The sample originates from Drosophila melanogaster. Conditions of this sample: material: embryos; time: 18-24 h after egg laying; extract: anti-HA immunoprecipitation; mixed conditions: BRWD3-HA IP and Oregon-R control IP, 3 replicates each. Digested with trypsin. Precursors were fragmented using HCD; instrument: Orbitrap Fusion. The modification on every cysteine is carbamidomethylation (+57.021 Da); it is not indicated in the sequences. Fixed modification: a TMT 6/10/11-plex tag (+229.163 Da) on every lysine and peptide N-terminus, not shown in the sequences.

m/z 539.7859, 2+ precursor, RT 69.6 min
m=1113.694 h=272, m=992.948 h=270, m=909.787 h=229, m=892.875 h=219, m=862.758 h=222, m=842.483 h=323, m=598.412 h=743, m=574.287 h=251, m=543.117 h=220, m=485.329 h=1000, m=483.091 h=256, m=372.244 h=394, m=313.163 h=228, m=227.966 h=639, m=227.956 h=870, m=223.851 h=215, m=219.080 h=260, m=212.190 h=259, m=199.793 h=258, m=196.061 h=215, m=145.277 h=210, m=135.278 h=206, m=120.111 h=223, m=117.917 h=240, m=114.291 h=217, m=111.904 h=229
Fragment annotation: 372.24: b2 +AA, 485.33: b3 +L, 598.41: b4 +I, 842.48: b6 +ED, 219.08: y2-H2O
What it could be: {"AALIEDMS": "strong, 95%"}
Theoretical neutral mass: 1077.5579 Da | Mass error: -0.6 ppm | Backbone bonds with an ion: 4 of 7 | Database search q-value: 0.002 | Precursor neutral mass: 1077.557 Da | Stretches of unproven order: A1-A2, E5-D6, M7-S8